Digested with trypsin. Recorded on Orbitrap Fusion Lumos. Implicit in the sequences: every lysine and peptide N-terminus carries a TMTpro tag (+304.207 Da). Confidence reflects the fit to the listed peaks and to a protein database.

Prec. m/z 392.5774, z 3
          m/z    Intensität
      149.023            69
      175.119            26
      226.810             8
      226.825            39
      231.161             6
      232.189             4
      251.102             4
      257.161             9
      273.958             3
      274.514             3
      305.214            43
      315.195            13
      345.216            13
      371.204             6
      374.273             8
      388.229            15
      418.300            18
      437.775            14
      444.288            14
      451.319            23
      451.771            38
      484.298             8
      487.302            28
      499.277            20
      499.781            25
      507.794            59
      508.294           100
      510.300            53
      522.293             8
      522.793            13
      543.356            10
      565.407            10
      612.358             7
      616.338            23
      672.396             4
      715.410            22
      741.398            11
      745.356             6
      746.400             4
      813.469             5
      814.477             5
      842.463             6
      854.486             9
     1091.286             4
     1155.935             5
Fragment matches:
mz,ion
175.12,y1 +R
388.23,y3 +NV
487.30,y4 +V
616.34,y5 +E
715.41,y6 +V
231.16,b1^2 +R
345.22,b3^2 +VE
451.77,b5^2 +VN
257.16,y2-NH3
371.20,y3-NH3
543.36,b2-NH3
672.40,b3-NH3
305.21,intact tag
Top candidate: RVEVNVR
Chance of being right: 0.99
PTMs: only the fixed ones
Calculated mass: 1174.7107 Da
Precursor mass error: -0.3 ppm
Matched intensity: 29%
Order not shown by the fragments: none